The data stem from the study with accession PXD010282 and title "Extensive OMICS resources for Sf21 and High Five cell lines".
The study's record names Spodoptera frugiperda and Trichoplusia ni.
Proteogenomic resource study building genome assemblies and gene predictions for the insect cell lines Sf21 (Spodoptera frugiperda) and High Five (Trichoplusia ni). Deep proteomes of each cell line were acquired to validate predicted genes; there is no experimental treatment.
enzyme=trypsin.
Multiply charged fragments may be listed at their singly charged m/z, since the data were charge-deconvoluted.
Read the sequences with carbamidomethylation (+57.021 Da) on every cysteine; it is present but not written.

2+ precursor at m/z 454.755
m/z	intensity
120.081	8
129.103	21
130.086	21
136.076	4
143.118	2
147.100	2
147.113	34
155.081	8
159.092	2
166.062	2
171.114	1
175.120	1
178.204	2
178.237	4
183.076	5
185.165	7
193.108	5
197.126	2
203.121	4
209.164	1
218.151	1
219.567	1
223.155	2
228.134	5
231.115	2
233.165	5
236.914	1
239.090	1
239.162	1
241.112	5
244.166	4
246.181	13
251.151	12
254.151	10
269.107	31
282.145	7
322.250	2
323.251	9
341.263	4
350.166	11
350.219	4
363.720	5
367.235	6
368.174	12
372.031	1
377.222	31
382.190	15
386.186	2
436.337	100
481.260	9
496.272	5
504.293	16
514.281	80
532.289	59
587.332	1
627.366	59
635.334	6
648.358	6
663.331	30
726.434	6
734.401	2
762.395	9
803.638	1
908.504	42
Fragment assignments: 147.113 is y_1; 246.181 is y_2; 377.222 is y_3; 514.281 is y_4; 627.366 is y_5; 726.434 is y_6; 363.720 is y_6^2; 183.076 is b_2; 282.145 is b_3; 532.289 is b_5; 663.331 is b_6; 762.395 is b_7; 129.103 is y_1-H2O; 130.086 is y_1-NH3; 496.272 is y_4-H2O; 155.081 is a_2; 254.151 is a_3; 504.293 is a_5; 635.334 is a_6; 734.401 is a_7; 908.504 is parent; 143.118 is internal-AV-CO; 171.114 is internal-AV; 203.121 is internal-MV-CO; 223.155 is internal-IH-CO; 231.115 is internal-MV; 241.112 is internal-HM-CO; 251.151 is internal-IH; 269.107 is internal-HM; 350.219 is internal-VIH; 368.174 is internal-HMV; 382.190 is internal-IHM; 481.260 is internal-VIHM
Assignment: [Gln->pyro-Glu]-QAVIHMVK (99%)
Chemical formula: C41H69N11O10S | Calculated monoisotopic mass: 907.4950 Da | Intensity explained: 74% | Bonds covered: 6 of 7 | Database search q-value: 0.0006 | Observed mass: 907.495 Da